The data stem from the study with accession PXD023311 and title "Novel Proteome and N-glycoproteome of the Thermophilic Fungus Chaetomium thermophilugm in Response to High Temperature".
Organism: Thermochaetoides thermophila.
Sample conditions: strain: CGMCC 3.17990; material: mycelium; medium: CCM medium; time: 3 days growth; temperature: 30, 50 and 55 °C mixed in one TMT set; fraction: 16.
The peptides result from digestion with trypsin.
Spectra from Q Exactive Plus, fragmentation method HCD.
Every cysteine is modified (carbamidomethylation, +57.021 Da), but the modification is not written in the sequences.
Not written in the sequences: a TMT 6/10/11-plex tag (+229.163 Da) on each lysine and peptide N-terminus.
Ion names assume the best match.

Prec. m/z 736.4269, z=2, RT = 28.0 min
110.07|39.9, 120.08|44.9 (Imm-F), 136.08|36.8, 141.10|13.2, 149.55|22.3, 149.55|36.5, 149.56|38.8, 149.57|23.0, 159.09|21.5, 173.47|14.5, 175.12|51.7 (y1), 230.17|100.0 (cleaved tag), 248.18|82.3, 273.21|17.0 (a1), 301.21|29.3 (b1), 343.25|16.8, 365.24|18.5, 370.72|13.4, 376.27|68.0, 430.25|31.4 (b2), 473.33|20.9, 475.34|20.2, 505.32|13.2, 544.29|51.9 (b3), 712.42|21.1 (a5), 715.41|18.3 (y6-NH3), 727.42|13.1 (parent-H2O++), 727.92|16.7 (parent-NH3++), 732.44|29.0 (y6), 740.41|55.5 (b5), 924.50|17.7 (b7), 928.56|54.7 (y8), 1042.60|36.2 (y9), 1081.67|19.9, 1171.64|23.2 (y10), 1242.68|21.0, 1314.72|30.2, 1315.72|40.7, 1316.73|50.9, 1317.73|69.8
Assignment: AENPVPSILFR (prob. 99%)
Mods: only the fixed ones | Elemental formula: C65[13C]4H111N16[15N]O18 | Monoisotopic mass: 1470.8398 Da | Precursor error: -0.3 ppm | Intensity explained: 46% | Source protein: RNA polymerase II-like protein (CTHT_0057510, G0SCK0) | Position in protein: 121-131 | Protein's organism: Chaetomium thermophilum | Order not fixed by the main ion series: P4-V5, P6-S7, I8-F10